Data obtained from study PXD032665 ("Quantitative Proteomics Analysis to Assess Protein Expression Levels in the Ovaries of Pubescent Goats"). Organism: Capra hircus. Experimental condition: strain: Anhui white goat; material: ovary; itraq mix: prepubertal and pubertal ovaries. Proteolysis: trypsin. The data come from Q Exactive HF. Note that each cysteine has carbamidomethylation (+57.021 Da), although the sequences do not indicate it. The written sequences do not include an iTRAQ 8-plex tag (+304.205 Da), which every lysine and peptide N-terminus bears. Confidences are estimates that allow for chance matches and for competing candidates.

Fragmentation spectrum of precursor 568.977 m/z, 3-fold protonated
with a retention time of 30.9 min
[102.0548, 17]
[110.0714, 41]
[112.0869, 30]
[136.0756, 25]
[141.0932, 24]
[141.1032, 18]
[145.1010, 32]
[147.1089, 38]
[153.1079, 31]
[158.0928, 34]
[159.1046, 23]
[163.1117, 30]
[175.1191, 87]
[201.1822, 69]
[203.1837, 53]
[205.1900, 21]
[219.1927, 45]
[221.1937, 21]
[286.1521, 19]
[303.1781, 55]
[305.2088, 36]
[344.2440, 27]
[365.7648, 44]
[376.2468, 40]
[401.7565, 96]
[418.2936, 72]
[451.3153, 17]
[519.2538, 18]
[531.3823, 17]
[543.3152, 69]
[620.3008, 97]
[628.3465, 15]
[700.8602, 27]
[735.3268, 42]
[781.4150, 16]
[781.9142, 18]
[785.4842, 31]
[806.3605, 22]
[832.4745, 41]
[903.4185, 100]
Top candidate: LLRDPADTSEGAR
Conf.: near certain
Matched intensity: 54%
Measured neutral mass: 1703.909 Da
Explained peaks: 903.4185: y9, 620.3008: y6, 401.7565: b4++, 175.1191: y1, 418.2936: b1, 543.3152: b7++, 303.1781: y3, 735.3268: y7, 158.0928: y1-NH3, 785.4842: b4-NH3, 112.0869: immonium R-NH3, 344.2440: b3++, 806.3605: y8, 286.1521: y3-NH3, 519.2538: y5, 102.0548: immonium E, 531.3823: b2, 628.3465: b9-H2O++